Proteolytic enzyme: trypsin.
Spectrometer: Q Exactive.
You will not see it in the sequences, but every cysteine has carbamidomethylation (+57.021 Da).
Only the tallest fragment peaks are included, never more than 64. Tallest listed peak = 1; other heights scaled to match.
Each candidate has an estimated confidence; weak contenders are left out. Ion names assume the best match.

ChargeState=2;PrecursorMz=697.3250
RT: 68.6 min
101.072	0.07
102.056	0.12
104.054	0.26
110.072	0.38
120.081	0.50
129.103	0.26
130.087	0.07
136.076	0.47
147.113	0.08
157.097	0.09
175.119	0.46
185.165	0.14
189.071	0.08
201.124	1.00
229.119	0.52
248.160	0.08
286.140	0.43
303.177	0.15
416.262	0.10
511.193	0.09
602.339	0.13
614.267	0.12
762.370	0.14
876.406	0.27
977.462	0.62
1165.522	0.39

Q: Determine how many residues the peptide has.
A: The peptide has 11 residues.

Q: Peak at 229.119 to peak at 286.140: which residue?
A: Subtraction gives 57.021, which matches the residue mass of glycine (G) (57.021).

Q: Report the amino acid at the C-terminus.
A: R, that is, arginine.

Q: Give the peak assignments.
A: y1 +R = 175.119, y2 +Q = 303.177, y3 +I = 416.262, y4 +W = 602.339, y5 +C = 762.370, y6 +N = 876.406, y7 +T = 977.462, y9 +GM = 1165.522, b2 +DL = 229.119, b3 +G = 286.140, b6-H2O = 614.267, a2 = 201.124, internal GM = 189.071, Q immonium = 101.072, M immonium = 104.054

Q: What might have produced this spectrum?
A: DLGMTNCWIQR
Est. probability: 0.90

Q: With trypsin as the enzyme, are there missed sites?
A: Missed sites: 0.